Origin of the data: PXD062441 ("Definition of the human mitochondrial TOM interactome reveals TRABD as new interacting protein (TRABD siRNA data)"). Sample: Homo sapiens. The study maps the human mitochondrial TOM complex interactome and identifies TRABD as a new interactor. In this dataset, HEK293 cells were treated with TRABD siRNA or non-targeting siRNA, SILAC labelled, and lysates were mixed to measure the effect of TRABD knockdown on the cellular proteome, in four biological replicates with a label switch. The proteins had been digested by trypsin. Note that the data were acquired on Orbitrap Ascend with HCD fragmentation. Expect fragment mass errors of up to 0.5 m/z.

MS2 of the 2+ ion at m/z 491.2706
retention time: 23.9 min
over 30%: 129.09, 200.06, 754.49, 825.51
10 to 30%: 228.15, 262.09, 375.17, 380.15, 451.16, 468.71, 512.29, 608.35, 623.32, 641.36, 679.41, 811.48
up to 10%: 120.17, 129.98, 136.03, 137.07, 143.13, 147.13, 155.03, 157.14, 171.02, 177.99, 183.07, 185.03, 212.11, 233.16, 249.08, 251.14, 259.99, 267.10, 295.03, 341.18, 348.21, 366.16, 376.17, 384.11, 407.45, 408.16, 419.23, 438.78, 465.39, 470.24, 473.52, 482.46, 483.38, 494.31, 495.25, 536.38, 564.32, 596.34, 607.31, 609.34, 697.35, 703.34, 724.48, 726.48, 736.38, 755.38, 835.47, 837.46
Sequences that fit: {"[Carbamidomethyl]-VAIEHLDK": "fairly confident, 85%"}
Chemical formula: C43H72N12O14
Precursor mass error: -2.5 ppm
Matched intensity: 60%
Bond coverage: 7 of 7
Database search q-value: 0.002
Observed mass: 980.527 Da
Order not shown by the fragments: none
Peak annotations: 147.13 = y1; 262.09 = y2; 375.17 = y3; 512.29 = y4; 641.36 = y5; 754.49 = y6; 825.51 = y7; 157.14 = b1; 228.15 = b2; 341.18 = b3; 470.24 = b4; 607.31 = b5; 835.47 = b7; 494.31 = y4-H2O; 495.25 = y4-NH3; 623.32 = y5-H2O; 736.38 = y6-H2O; 129.09 = a1; 200.06 = a2; 755.38 = y6 iso1